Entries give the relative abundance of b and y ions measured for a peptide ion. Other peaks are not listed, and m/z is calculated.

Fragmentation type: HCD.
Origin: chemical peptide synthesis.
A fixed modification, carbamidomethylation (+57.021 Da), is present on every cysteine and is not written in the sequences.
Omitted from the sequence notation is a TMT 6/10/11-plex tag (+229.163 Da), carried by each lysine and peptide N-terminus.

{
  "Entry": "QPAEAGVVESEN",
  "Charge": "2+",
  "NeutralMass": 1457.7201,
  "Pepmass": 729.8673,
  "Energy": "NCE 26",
  "peaks": [[882.488, 100, "b7"], [981.557, 75, "b8"], [1110.599, 57, "b9"], [783.420, 36, "b6"], [349.135, 23, "y3"], [1197.631, 21, "b10"], [133.061, 16, "y1"], [478.178, 16, "y4"], [358.229, 15, "b1"], [655.361, 15, "b4"], [577.246, 14, "y5"], [726.398, 12, "b5"], [262.103, 11, "y2"], [526.319, 5, "b3"], [1101.506, 4, "y11"], [1326.674, 2, "b11"]]
}

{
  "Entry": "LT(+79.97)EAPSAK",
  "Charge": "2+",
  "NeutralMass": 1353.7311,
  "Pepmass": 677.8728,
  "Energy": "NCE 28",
  "peaks": [[631.398, 100, "y4"], [831.477, 53, "y6"], [724.348, 49, "b4"], [702.435, 45, "y5"], [343.254, 29, "b1"], [524.268, 28, "b2"], [653.311, 23, "b3"], [376.276, 17, "y1"], [447.313, 8, "y2"], [534.345, 3, "y3"], [1012.491, 2, "y7"], [316.202, 1, "y4^2"], [979.470, 1, "b7"]]
}

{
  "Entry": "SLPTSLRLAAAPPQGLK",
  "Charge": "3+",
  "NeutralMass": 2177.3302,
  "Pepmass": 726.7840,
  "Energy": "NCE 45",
  "peaks": [[376.276, 100, "y1"], [317.202, 85, "b1"], [430.286, 56, "b2"], [546.381, 50, "y3"], [771.493, 47, "y5"], [868.545, 47, "y6"], [715.419, 34, "b5"], [628.387, 19, "b4"], [492.806, 16, "b7^2"], [674.440, 16, "y4"], [655.903, 15, "b11^2"], [489.360, 14, "y2"], [386.250, 13, "y5^2"], [434.776, 13, "y6^2"], [620.385, 12, "b10^2"], [828.503, 12, "b6"], [939.582, 12, "y7"], [845.496, 10, "b15^2"], [1081.657, 10, "y9"], [584.866, 9, "b9^2"], [704.430, 6, "b12^2"]]
}

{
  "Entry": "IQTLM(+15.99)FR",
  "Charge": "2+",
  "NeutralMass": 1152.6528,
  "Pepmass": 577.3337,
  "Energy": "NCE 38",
  "peaks": [[175.119, 100, "y1"], [572.361, 99, "b3"], [685.445, 83, "b4"], [343.254, 69, "b1"], [471.313, 49, "b2"], [322.187, 34, "y2"], [832.480, 16, "b5"], [811.413, 10, "y6"], [683.354, 5, "y5"], [469.223, 2, "y3"], [582.307, 2, "y4"]]
}

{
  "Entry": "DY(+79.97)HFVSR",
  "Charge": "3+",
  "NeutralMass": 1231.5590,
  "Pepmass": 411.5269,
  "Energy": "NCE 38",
  "peaks": [[508.288, 100, "y4"], [345.197, 88, "b1"], [361.219, 81, "y3"], [175.119, 59, "y1"], [363.147, 43, "b3^2"], [262.151, 40, "y2"], [588.227, 30, "b2"], [725.286, 21, "b3"], [323.177, 16, "y5^2"], [444.692, 8, "y6^2"], [645.347, 7, "y5"], [436.681, 4, "b4^2"]]
}

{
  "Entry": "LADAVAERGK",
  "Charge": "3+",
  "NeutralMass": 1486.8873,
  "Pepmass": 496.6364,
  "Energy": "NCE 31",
  "peaks": [[480.295, 100, "y7^2"], [529.318, 47, "b3"], [433.297, 21, "y2"], [295.203, 16, "y3^2"], [600.355, 16, "b4"], [528.306, 11, "b8^2"], [573.327, 11, "y9^2"], [699.424, 11, "b5"], [376.276, 5, "y1"]]
}

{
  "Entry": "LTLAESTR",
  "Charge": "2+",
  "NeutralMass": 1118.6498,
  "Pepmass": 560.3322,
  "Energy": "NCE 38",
  "peaks": [[175.119, 100, "y1"], [363.199, 77, "y3"], [628.423, 66, "b4"], [557.386, 59, "b3"], [757.466, 59, "b5"], [343.254, 58, "b1"], [777.410, 46, "y7"], [444.302, 40, "b2"], [844.498, 23, "b6"], [563.278, 20, "y5"], [676.362, 15, "y6"], [276.167, 13, "y2"], [492.241, 6, "y4"]]
}

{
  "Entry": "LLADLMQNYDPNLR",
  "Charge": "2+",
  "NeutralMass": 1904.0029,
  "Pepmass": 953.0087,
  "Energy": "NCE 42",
  "peaks": [[499.299, 100, "y4"], [642.402, 32, "b4"], [343.254, 27, "b1"], [175.119, 17, "y1"], [456.338, 14, "b2"], [755.486, 11, "b5"], [527.375, 6, "b3"], [288.203, 4, "y2"], [886.527, 4, "b6"], [1014.586, 2, "b7"], [1263.615, 2, "y10"], [402.246, 1, "y3"]]
}

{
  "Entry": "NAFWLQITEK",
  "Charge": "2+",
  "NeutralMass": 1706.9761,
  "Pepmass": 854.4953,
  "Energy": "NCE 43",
  "peaks": [[562.319, 100, "b3"], [415.250, 92, "b2"], [344.213, 85, "b1"], [376.276, 45, "y1"], [748.398, 45, "b4"], [606.366, 37, "y3"], [861.482, 24, "b5"], [505.318, 19, "y2"], [989.541, 18, "b6"], [719.450, 17, "y4"], [847.509, 13, "y5"], [960.593, 11, "y6"], [1102.625, 4, "b7"], [1146.672, 4, "y7"], [1203.672, 1, "b8"], [1293.740, 1, "y8"]]
}

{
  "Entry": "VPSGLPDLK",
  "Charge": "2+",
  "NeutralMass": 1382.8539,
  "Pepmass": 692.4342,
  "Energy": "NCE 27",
  "peaks": [[1055.630, 100, "y8"], [329.239, 89, "b1"], [489.360, 34, "y2"], [701.440, 28, "y4"], [895.509, 21, "b7"], [683.429, 17, "b5"], [528.319, 12, "y8^2"], [376.276, 6, "y1"], [871.545, 4, "y6"], [958.577, 3, "y7"], [513.323, 2, "b3"], [570.345, 2, "b4"], [814.524, 2, "y5"], [1008.593, 2, "b8"], [351.223, 1, "y4^2"], [604.387, 1, "y3"]]
}

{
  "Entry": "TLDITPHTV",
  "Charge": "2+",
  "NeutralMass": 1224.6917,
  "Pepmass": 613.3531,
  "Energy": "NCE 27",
  "peaks": [[554.814, 100, "b8^2"], [504.290, 97, "b7^2"], [773.461, 81, "b5"], [453.246, 47, "y4"], [559.329, 35, "b3"], [672.413, 13, "b4"], [219.134, 9, "y2"], [667.377, 9, "y6"], [356.193, 8, "y3"], [554.293, 6, "y5"], [110.071, 4, "imm. H"], [1007.572, 4, "b7"], [331.218, 2, "b1"], [444.302, 2, "b2"], [870.513, 2, "b6"]]
}